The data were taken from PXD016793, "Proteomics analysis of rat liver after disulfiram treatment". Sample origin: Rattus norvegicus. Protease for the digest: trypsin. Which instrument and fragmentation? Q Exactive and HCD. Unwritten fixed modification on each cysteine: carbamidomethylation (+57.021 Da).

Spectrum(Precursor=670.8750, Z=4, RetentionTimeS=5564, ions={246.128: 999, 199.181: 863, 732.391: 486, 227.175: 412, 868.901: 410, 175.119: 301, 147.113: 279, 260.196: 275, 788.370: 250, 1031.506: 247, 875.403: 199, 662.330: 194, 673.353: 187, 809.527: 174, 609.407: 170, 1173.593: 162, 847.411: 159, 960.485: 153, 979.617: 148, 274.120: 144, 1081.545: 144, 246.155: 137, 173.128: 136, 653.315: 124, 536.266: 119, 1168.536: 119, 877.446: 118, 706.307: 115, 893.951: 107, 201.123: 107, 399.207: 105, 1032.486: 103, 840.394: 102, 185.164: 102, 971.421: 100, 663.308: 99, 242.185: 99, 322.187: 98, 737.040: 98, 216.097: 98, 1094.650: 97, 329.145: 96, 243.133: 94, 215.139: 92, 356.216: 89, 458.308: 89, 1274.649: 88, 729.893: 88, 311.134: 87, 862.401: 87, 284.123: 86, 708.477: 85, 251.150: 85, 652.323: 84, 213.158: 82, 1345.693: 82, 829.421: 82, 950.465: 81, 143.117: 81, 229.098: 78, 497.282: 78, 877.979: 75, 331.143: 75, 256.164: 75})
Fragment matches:
m/z 147.11: y1 +K
m/z 260.20: y2 +I
m/z 609.41: y5 +HLV
m/z 708.48: y6 +V
m/z 809.53: y7 +T
m/z 979.62: y9 +GL
m/z 1094.65: y10 +D
m/z 227.18: b2 +IL
m/z 737.04: b20^3
m/z 242.19: y2-18
m/z 399.21: b7-17^2
m/z 199.18: a2
Call: ILKDQDTLSQHGIHDGLTVHLVIK (confidence 90%)
Mods: none; Precursor mass error: +0.0 ppm; Explained intensity: 27%; Bonds covered: 9 of 23; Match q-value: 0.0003; Taxon: Rattus norvegicus; Neutral mass: 2679.471 Da; Residues whose order the peaks leave open: K3-H14, G16-L17, L21-V22
Likely also present: LLEAQIATGGVIDPVHSHR (3+, m/z 671.70): y1 175.12, b3 356.22, y4 536.27, y6 732.39, y7 847.41, y12 1274.65, y13 1345.69